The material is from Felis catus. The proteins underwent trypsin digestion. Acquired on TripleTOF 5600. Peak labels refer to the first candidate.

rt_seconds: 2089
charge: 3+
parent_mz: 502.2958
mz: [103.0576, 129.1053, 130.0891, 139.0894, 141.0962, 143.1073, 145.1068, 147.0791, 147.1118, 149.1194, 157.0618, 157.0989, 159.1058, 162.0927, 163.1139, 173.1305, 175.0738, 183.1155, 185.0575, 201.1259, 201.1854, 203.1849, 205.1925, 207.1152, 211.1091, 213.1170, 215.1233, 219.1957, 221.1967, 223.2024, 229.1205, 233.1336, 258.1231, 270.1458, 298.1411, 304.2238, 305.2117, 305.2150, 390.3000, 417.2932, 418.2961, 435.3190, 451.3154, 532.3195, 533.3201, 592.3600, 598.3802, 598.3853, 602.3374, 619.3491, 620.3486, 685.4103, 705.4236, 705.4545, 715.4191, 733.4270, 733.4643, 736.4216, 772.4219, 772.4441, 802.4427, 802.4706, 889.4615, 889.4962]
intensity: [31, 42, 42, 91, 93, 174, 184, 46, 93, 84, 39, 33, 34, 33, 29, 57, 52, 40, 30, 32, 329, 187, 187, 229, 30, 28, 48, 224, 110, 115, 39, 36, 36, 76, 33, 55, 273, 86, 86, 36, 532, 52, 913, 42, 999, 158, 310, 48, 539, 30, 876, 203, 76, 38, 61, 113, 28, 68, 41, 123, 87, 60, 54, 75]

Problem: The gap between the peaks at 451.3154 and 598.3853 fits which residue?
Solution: Observed 147.0699, residue mass 147.0684, matched to phenylalanine (F).

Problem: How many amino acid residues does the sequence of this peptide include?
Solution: A total of 8 residues.

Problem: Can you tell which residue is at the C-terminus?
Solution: K = lysine.

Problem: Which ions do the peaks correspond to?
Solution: 451.3154 y1 +K(itraq8); 598.3853 y2 +F; 685.4103 y3 +S; 772.4441 y4 +S; 418.2961 b1 +(itraq8)-I; 533.3201 b2 +D; 620.3486 b3 +S; 733.4270 b4 +L; 602.3374 b3-H2O; 715.4191 b4-H2O; 802.4706 b5-H2O; 889.4962 b6-H2O; 390.3000 a1; 592.3600 a3; 305.2117 whole tag

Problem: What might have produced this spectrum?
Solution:
#1 (itraq8)-IDSLSSFK(itraq8) (prob. 99%)

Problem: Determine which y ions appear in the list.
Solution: y1, y2, y3 and y4.

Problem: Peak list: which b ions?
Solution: b1, b2, b3 and b4.